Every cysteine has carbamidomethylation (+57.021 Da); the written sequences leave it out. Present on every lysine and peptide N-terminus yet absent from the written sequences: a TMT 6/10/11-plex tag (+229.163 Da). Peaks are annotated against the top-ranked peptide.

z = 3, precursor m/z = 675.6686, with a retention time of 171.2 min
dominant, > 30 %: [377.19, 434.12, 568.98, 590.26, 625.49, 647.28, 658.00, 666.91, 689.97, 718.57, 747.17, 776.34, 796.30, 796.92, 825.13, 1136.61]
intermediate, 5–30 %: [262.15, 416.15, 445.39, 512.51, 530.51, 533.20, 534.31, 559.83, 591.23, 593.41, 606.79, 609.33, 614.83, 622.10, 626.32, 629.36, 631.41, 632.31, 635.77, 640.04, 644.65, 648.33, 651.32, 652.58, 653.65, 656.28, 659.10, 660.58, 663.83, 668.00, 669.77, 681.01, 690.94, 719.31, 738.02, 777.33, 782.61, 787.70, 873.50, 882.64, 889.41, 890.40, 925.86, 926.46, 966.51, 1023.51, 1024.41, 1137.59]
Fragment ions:
y2 +SR 262.15
y3 +D 377.19
y4 +G 434.12
y5 +V 533.20
y6 +G 590.26
y7 +G 647.28
y8 +E 776.34
y9 +L 889.41
y9^2 445.39
y11^2 +GL 530.51
y13^2 +DL 644.65
b3 +YEE 651.32
b6 +SDL 966.51
b7 +G 1023.51
b8 +L 1136.61
b8^2 568.98
b9^2 +L 625.49
b10^2 +E 689.97
b11^2 +G 718.57
b12^2 +G 747.17
b13^2 +V 796.30
b14^2 +G 825.13
b15^2 +D 882.64
b16^2 +S 925.86
y4-18 416.15
y7-18 629.36
b8-18^2 559.83
b10-18^2 681.01
b12-18^2 738.02
b15-18^2 873.50
prec-18^3 669.77
y5 13C 534.31
y6 13C 591.23
y7 13C 648.33
y8 13C 777.33
y9 13C 890.40
b7 13C 1024.41
b8 13C 1137.59
Leading candidate: YEESDLGLLEGGVGDSR
Match probability: 0.99
Modifications: only the fixed ones
Chemical formula: C83[13C]4H138N21[15N]O33
Precursor error: -3.0 ppm
Bond coverage: 13 of 16
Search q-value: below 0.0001
Taxon: Rattus norvegicus
Stretches of unproven order: Y1-E3, D5-L6

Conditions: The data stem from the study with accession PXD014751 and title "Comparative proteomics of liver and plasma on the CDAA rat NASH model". The material is from Rattus norvegicus. Sample details: strain: Han Wistar (RjHan:WI); time: 12 weeks on diet; diet: CDAA and CSAA animals mixed in one TMT plex. Protease: trypsin. Run on Orbitrap Fusion Lumos, fragmented with CID. Low-resolution MS/MS; allow 0.5 m/z on fragment masses.